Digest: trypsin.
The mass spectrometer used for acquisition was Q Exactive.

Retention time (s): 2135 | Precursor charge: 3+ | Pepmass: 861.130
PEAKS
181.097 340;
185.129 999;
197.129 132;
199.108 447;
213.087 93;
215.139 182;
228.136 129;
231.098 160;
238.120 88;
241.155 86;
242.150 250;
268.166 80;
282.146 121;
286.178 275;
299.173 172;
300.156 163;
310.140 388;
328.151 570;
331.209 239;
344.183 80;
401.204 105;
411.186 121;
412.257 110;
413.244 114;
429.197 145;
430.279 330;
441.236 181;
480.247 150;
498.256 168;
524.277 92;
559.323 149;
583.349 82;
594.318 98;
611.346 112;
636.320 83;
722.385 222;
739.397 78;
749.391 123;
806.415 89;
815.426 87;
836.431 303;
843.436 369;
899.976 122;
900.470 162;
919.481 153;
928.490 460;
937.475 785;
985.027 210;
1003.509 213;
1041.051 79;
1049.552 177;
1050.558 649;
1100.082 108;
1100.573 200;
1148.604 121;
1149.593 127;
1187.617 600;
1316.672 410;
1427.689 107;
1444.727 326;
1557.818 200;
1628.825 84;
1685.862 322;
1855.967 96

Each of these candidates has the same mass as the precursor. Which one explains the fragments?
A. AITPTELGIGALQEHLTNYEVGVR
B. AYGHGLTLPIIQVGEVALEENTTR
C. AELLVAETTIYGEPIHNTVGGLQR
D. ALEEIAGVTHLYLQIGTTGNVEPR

A. Matched b and y fragment ions: 24 for A, 1 for B, 2 for C and 2 for D.

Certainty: 0.99
Labelled peaks: b2 (185.129); y8 (937.475); y9 (1050.558); y10 (1187.617); int. PTE (328.151); y17^2+ (928.490); int. TP (199.108); y11 (1316.672); int. PTE-18 (310.140); y15^2+ (843.436); int. TP-18 (181.097); y4 (430.279); y12 (1444.727); y15 (1685.862); y7 (836.431); b3 (286.178); int. LQ (242.150); y3 (331.209); y6 (722.385); b19-17^2+ (1003.509); y18^2+ (985.027); y13 (1557.818); int. IT (215.139); int. PTEL (441.236); y19^2+ (1049.552); int. GIGA (299.173); int. PTELG (498.256); int. TPT (300.156); y16^2+ M+1 (900.470); int. TE (231.098); y5 (559.323); int. TPTE (429.197); int. IT-18 (197.129); int. GIG (228.136); y16^2+ (899.976); y21^2+ (1148.604); int. TPT-18 (282.146); y4-17 (413.244); int. PTELGI (611.346); y20^2+ (1100.082); y12-17 (1427.689); int. TELG (401.204); y10^2+ (594.318); y17 (1855.967); int. TE-18 (213.087); y14-17^2+ (806.415); y14 (1628.825); b3-18 (268.166); int. TEL (344.183); y19-17^2+ (1041.051)